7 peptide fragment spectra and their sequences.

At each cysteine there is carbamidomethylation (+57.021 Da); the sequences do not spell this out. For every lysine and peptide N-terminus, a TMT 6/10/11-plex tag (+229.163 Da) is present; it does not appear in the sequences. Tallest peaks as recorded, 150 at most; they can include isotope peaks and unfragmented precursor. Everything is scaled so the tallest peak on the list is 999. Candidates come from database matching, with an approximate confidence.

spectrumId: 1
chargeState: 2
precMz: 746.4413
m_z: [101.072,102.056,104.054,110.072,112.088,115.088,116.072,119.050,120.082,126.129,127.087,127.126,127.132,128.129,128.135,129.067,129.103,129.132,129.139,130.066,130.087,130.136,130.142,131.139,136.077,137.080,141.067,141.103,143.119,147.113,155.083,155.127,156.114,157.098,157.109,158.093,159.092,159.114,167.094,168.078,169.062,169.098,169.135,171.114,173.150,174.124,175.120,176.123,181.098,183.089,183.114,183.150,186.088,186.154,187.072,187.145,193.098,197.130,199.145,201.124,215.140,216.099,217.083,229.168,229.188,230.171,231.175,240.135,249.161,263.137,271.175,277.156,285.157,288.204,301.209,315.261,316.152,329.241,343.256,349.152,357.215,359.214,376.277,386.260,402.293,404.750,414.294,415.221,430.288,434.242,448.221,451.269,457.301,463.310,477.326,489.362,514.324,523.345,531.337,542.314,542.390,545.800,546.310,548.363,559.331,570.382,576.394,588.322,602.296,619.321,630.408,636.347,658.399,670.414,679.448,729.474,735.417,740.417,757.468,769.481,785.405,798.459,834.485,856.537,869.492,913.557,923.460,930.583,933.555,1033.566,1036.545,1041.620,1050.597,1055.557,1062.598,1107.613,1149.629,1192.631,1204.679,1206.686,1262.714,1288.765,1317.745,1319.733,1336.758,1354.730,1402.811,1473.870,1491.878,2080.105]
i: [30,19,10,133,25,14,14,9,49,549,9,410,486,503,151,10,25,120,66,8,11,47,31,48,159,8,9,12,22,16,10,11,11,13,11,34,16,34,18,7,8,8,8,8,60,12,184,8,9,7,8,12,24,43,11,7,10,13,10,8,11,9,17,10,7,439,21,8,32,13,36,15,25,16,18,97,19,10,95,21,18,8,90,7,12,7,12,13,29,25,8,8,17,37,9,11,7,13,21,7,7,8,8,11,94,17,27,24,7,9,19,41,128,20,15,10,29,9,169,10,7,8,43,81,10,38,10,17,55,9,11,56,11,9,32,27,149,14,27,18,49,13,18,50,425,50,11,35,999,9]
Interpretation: LSEVVVGQYIR
Estimated confidence: very strong, 99%
Fragment ions: immonium Q at 101.072, immonium E at 102.056, immonium R-NH3 at 112.088, tag reporter at 126.129, tag reporter at 127.126, tag reporter at 127.132, tag reporter at 128.129, tag reporter at 128.135, tag reporter at 129.132, tag reporter at 129.139, tag reporter at 130.136, tag reporter at 130.142, tag reporter at 131.139, immonium Y at 136.077, immonium Y iso1 at 137.080, y_1-H2O at 157.109, y_1-NH3 at 158.093, y_1 at 175.120, y_1 iso1 at 176.123, cleaved tag at 230.171, cleaved tag iso1 at 231.175, y_2-NH3 at 271.175, int(VGQ) at 285.157, y_2 at 288.204, a_1 at 315.261, int(SEV) at 316.152, b_1 at 343.256, int(GQY) at 349.152, a_2 at 402.293, int(SEVV) at 415.221, b_2 at 430.288, y_3-NH3 at 434.242, int(VGQY) at 448.221, y_3 at 451.269, a_3 at 531.337, b_3 at 559.331, y_5-NH3 at 619.321, a_4 at 630.408, y_5 at 636.347, b_4 at 658.399, a_5 at 729.474, y_6 at 735.417, b_5 at 757.468, y_7 at 834.485, b_6 at 856.537, b_7 at 913.557, y_8 at 933.555, b_8 at 1041.620, y_9 at 1062.598, y_10 at 1149.629, b_9 at 1204.679, precursor at 1491.878

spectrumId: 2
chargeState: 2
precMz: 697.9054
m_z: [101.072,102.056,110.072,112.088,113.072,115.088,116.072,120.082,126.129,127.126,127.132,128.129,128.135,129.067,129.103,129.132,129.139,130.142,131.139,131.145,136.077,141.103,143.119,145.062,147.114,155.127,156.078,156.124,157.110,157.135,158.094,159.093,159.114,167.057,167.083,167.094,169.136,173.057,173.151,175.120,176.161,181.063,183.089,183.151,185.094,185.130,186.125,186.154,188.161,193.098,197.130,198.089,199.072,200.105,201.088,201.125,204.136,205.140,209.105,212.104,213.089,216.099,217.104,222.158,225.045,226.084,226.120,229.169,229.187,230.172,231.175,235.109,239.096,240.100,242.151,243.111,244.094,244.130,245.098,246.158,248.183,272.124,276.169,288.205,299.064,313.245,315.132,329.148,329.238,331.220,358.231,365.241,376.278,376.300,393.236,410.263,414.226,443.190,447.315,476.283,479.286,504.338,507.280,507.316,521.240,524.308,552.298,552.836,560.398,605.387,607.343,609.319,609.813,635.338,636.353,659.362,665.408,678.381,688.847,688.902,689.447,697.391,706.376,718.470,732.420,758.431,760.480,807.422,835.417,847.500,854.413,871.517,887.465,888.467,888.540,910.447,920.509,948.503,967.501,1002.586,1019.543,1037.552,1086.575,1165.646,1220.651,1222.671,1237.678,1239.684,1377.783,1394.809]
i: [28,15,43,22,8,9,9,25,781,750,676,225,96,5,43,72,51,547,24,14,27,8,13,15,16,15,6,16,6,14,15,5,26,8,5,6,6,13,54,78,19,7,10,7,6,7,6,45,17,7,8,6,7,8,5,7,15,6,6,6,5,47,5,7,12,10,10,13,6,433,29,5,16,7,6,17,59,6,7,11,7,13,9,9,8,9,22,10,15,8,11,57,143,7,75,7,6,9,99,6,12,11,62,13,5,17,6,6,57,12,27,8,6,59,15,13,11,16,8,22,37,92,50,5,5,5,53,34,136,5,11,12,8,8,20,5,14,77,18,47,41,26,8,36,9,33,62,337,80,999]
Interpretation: YNQAEIAK
Estimated confidence: very strong, 99%
Fragment ions: immonium Q at 101.072, immonium E at 102.056, tag reporter at 126.129, tag reporter at 127.126, tag reporter at 127.132, tag reporter at 128.129, tag reporter at 128.135, tag reporter at 129.132, tag reporter at 129.139, tag reporter at 130.142, tag reporter at 131.139, tag reporter at 131.145, immonium Y at 136.077, cleaved tag at 230.172, cleaved tag iso1 at 231.175, int(QAE) at 329.148, a_1 at 365.241, y_1 at 376.278, b_1 at 393.236, int(NQAE) at 443.190, y_2 at 447.315, a_2 at 479.286, b_2 at 507.280, y_3 at 560.398, a_3 at 607.343, b_3 at 635.338, a_4 at 678.381, precursor-H2O++ at 688.902, y_4 at 689.447, b_4 at 706.376, y_5 at 760.480, a_5 at 807.422, b_5 at 835.417, y_6-NH3 at 871.517, y_6 at 888.540, a_6 at 920.509, b_6 at 948.503, y_7 at 1002.586, b_7 at 1019.543, precursor at 1394.809

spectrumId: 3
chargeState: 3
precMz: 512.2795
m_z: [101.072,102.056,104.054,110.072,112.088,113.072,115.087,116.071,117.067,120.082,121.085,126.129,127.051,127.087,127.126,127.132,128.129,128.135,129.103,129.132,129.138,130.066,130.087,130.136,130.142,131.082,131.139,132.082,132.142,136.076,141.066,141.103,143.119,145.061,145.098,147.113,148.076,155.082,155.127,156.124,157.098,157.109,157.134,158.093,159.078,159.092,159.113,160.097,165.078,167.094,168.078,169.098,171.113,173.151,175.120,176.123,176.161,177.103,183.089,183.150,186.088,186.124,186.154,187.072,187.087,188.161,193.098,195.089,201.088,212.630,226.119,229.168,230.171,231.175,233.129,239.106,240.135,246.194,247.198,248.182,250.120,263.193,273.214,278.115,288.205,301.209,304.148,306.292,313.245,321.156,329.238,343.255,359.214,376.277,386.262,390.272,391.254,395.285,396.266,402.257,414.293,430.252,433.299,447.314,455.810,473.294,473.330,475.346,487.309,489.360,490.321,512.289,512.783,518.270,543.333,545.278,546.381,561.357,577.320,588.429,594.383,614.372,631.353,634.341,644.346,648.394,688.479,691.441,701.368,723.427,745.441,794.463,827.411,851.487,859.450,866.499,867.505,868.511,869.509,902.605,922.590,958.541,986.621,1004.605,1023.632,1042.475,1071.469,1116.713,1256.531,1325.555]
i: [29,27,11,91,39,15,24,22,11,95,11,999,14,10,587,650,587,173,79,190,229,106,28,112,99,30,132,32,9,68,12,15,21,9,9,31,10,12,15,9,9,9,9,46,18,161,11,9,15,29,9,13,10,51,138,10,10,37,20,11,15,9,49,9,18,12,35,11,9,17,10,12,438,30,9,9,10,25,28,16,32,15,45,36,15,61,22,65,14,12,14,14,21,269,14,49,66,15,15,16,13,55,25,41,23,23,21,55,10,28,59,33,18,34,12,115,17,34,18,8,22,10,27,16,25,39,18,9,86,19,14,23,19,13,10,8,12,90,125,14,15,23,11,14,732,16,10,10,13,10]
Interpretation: AEDVGWSANK
Estimated confidence: very strong, 99%
Fragment ions: immonium E at 102.056, tag reporter at 126.129, tag reporter at 127.126, tag reporter at 127.132, tag reporter at 128.129, tag reporter at 128.135, tag reporter at 129.132, tag reporter at 129.138, tag reporter at 130.136, tag reporter at 130.142, tag reporter at 131.139, tag reporter iso1 at 132.142, immonium W at 159.092, immonium W iso1 at 160.097, cleaved tag at 230.171, cleaved tag iso1 at 231.175, a_1 at 273.214, b_1 at 301.209, y_1 at 376.277, a_2 at 402.257, b_2 at 430.252, y_2-NH3 at 473.294, y_2 at 490.321, b_3 at 545.278, y_3 at 561.357, b_4 at 644.346, y_4 at 648.394, b_5 at 701.368

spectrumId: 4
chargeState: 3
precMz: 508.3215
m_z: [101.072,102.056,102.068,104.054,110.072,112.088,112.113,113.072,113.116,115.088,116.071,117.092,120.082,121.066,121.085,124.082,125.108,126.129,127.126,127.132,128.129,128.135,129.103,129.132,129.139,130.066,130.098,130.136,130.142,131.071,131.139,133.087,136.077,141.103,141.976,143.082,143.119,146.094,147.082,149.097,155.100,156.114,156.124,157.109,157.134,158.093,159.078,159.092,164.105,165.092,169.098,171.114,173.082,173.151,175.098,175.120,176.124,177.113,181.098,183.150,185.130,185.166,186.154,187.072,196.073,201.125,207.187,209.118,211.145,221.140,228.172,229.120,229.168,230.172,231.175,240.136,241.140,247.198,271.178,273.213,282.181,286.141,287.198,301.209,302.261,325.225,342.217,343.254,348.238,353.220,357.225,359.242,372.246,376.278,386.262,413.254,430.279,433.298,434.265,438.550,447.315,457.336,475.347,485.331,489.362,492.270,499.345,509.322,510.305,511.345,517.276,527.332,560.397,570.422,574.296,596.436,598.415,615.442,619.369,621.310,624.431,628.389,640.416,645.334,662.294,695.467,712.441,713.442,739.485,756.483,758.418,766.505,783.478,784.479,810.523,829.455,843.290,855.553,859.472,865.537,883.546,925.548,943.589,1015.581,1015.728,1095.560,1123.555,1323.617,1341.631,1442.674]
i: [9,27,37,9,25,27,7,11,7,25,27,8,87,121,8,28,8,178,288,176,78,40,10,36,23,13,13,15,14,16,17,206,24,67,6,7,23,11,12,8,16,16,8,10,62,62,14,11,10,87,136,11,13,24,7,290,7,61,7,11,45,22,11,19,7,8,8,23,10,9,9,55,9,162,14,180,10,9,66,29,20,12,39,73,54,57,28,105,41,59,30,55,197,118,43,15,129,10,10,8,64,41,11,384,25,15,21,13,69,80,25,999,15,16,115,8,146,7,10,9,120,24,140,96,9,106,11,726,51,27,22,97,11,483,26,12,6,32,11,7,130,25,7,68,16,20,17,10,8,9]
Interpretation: AALIDAVIPAAIR
Estimated confidence: very strong, 99%
Fragment ions: immonium R-NH3 at 112.088, int(AA-CO) at 115.088, tag reporter at 126.129, tag reporter at 127.126, tag reporter at 127.132, tag reporter at 128.129, tag reporter at 128.135, tag reporter at 129.132, tag reporter at 129.139, tag reporter at 130.136, tag reporter at 130.142, tag reporter at 131.139, int(PA-CO) at 141.103, int(AA) at 143.082, int(AV-CO) at 143.119, y_1-H2O at 157.109, int(AL-CO) at 157.134, y_1-NH3 at 158.093, int(DA-CO) at 159.078, int(PA) at 169.098, int(AV) at 171.114, y_1 at 175.120, y_1 iso1 at 176.124, int(IP-CO) at 183.150, int(AL) at 185.130, int(DA) at 187.072, int(ID-CO) at 201.125, int(IP) at 211.145, int(ID) at 229.120, cleaved tag at 230.172, cleaved tag iso1 at 231.175, int(PAA) at 240.136, int(PAA) iso1 at 241.140, y_2-NH3 at 271.178, a_1 at 273.213, int(IPA) at 282.181, int(DAV) at 286.141, b_1 at 301.209, y_3-NH3 at 342.217, int(IPAA) at 353.220, y_3 at 359.242, b_2 at 372.246, y_4-NH3 at 413.254, y_4 at 430.279, a_3 at 457.336, b_3 at 485.331, y_5-NH3 at 510.305, y_5 at 527.332, a_4 at 570.422, b_4 at 598.415, y_6 at 640.416, b_5 at 713.442, y_7 at 739.485, a_6 at 756.483, b_6 at 784.479, y_8 at 810.523, a_7 at 855.553, b_7-H2O at 865.537, b_7 at 883.546, y_9 at 925.548

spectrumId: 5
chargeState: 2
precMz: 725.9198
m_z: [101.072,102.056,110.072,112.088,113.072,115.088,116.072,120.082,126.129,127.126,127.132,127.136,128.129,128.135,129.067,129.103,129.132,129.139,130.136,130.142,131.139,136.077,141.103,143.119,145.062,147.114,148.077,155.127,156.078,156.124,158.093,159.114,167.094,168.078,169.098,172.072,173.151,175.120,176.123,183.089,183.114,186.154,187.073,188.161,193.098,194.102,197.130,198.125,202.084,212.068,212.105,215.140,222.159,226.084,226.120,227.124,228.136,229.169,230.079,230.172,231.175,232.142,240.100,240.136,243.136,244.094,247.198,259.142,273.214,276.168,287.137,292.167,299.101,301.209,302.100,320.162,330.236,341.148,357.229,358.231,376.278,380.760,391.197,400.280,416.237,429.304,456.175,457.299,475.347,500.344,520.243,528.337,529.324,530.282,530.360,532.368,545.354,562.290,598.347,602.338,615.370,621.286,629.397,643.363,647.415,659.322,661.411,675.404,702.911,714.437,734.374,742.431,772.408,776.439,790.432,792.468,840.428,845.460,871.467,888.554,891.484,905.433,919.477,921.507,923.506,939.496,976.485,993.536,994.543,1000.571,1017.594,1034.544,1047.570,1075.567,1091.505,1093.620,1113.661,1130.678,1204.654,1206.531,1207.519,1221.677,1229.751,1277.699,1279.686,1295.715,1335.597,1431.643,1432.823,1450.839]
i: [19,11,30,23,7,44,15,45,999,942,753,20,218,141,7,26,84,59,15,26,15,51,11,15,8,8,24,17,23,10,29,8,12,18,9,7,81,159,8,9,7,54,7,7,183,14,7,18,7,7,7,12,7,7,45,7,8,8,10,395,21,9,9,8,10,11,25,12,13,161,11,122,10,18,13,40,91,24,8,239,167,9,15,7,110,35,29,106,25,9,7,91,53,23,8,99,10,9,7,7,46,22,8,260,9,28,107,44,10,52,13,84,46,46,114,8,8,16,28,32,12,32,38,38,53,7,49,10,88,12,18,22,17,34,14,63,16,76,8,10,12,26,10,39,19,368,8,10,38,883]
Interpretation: QVAFDEGVK
Estimated confidence: very strong, 99%
Fragment ions: immonium Q at 101.072, immonium E at 102.056, immonium F at 120.082, tag reporter at 126.129, tag reporter at 127.126, tag reporter at 127.132, tag reporter at 127.136, tag reporter at 128.129, tag reporter at 128.135, tag reporter at 129.132, tag reporter at 129.139, tag reporter at 130.136, tag reporter at 130.142, tag reporter at 131.139, cleaved tag at 230.172, cleaved tag iso1 at 231.175, int(DEG) at 302.100, a_1 at 330.236, b_1 at 358.231, y_1 at 376.278, a_2 at 429.304, b_2 at 457.299, y_2 at 475.347, a_3 at 500.344, b_3 at 528.337, y_3 at 532.368, a_4 at 647.415, y_4 at 661.411, b_4 at 675.404, y_5 at 776.439, b_5 at 790.432, a_6 at 891.484, b_6 at 919.477, y_6 at 923.506, y_7 at 994.543, a_8 at 1047.570, b_8 at 1075.567, y_8 at 1093.620, precursor at 1450.839

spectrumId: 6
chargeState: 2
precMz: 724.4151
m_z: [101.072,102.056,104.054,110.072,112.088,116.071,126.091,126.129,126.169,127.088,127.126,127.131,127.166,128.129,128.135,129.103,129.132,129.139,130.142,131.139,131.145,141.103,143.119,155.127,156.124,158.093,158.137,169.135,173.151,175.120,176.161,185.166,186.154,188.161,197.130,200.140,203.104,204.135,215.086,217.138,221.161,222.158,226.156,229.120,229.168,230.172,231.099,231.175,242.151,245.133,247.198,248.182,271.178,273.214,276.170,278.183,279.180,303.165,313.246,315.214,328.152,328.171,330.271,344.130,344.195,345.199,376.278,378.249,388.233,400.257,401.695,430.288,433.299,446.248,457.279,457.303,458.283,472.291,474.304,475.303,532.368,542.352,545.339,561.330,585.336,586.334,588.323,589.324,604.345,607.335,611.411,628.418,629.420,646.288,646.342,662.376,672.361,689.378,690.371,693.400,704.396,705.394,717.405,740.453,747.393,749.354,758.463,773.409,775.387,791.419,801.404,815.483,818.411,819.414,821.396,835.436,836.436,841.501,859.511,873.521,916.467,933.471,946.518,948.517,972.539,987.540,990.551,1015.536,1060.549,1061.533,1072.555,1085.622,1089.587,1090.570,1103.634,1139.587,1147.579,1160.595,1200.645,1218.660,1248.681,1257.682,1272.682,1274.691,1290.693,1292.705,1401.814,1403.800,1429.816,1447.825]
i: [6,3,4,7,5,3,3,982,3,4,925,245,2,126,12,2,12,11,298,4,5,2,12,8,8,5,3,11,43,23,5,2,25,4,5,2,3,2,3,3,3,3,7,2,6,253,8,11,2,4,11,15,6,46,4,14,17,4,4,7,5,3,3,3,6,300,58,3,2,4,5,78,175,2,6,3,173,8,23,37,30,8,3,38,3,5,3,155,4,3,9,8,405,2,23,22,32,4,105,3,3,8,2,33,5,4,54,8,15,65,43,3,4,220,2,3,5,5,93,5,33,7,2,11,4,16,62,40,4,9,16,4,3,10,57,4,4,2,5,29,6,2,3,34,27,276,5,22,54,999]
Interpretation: DLMTEPVGK
Estimated confidence: very strong, 99%
Fragment ions: immonium E at 102.056, immonium M at 104.054, tag reporter at 126.129, tag reporter at 127.126, tag reporter at 127.131, tag reporter at 128.129, tag reporter at 128.135, tag reporter at 129.132, tag reporter at 129.139, tag reporter at 130.142, tag reporter at 131.139, tag reporter at 131.145, int(PV-CO) at 169.135, int(PV) at 197.130, int(TE-CO) at 203.104, int(LM-CO) at 217.138, cleaved tag at 230.172, int(TE) at 231.099, cleaved tag iso1 at 231.175, int(LM) at 245.133, y_4++ at 315.214, int(TEP) at 328.152, b_1 at 345.199, y_1 at 376.278, a_2 at 430.288, y_2 at 433.299, b_2 at 458.283, y_3 at 532.368, a_3 at 561.330, b_3 at 589.324, y_4-H2O at 611.411, y_4 at 629.420, a_4 at 662.376, b_4-H2O at 672.361, b_4 at 690.371, y_5-H2O at 740.453, y_5 at 758.463, a_5 at 791.419, b_5-H2O at 801.404, b_5 at 819.414, y_6-H2O at 841.501, y_6 at 859.511, b_6 at 916.467, y_7-H2O at 972.539, a_7 at 987.540, y_7 at 990.551, b_7 at 1015.536, b_8 at 1072.555, y_8-H2O at 1085.622, y_8 at 1103.634, precursor at 1447.825

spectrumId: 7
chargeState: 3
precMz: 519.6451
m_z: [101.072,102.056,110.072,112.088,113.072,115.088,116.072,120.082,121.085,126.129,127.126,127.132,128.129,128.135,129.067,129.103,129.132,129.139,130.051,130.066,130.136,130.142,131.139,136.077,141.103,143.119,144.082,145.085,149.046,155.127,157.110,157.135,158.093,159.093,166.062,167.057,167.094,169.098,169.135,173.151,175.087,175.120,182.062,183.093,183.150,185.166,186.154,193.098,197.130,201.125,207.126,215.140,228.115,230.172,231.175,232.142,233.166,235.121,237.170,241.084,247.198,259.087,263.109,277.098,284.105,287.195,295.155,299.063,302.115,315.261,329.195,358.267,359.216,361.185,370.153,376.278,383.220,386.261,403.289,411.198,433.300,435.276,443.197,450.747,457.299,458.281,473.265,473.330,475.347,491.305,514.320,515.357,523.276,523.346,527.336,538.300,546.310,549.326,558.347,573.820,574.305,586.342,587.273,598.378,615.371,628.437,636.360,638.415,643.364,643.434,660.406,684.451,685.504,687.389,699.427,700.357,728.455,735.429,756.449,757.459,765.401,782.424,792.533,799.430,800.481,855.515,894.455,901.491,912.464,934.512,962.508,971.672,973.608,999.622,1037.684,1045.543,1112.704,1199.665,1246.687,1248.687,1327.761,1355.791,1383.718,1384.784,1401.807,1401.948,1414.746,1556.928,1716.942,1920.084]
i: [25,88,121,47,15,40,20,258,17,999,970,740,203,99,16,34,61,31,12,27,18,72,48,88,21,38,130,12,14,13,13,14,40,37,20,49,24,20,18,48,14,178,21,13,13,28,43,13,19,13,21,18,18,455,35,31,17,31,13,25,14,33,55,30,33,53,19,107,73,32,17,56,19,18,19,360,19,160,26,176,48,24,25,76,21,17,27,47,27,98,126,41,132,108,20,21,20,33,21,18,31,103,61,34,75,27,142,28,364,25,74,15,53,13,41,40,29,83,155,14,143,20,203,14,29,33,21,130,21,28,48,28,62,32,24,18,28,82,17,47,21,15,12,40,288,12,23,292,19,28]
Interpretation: GVYTDFLRK
Estimated confidence: very strong, 98%
Fragment ions: immonium R-NH3 at 112.088, immonium F at 120.082, immonium F iso1 at 121.085, tag reporter at 126.129, tag reporter at 127.126, tag reporter at 127.132, tag reporter at 128.129, tag reporter at 128.135, tag reporter at 129.132, tag reporter at 129.139, tag reporter at 130.136, tag reporter at 130.142, tag reporter at 131.139, immonium Y at 136.077, cleaved tag at 230.172, cleaved tag iso1 at 231.175, b_1 at 287.195, a_2 at 358.267, y_1 at 376.278, b_2 at 386.261, y_2-NH3 at 515.357, b_3 at 549.326, y_7++ at 586.342, y_3-NH3 at 628.437, b_5 at 765.401, y_4 at 792.533, b_6-H2O at 894.455, b_6 at 912.464, precursor at 1556.928

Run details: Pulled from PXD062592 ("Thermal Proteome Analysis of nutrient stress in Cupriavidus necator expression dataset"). The material is from Cupriavidus necator H16. The protease used was trypsin. The spectra were recorded on Q Exactive. Fragments with a clear isotope pattern were recalculated as singly charged ions.